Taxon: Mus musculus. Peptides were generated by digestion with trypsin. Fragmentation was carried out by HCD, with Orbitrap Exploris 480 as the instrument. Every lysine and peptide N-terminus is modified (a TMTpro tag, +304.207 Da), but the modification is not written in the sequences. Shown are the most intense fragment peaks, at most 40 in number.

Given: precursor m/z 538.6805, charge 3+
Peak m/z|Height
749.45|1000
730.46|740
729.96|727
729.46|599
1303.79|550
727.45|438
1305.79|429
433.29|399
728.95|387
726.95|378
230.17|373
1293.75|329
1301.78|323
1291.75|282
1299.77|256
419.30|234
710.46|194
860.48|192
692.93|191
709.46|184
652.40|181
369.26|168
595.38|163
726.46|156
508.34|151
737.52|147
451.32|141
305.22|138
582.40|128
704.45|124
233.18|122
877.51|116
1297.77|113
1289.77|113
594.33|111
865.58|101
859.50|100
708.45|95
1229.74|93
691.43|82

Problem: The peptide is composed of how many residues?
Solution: Length: 7 residues.

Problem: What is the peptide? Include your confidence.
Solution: KQPGSGK
Certainty: confident

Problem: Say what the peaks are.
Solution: 305.22 is cleaved tag; 369.26 is b1++; 433.29 is b2++; 451.32 is y1; 508.34 is y2; 595.38 is y3; 652.40 is y4; 737.52 is b1; 749.45 is y5; 859.50 is y6-H2O; 860.48 is y6-NH3; 865.58 is b2; 877.51 is y6

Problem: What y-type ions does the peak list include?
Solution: y1, y2, y3, y4, y5 and y6.

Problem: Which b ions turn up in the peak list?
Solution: b1 and b2.

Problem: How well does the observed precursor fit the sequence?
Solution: Calculated m/z 538.6767 implies an error of +7.1 ppm.

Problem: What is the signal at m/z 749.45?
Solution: The m/z 749.45 peak is y5, meaning the last 5 residues (PGSGK), charge 1+.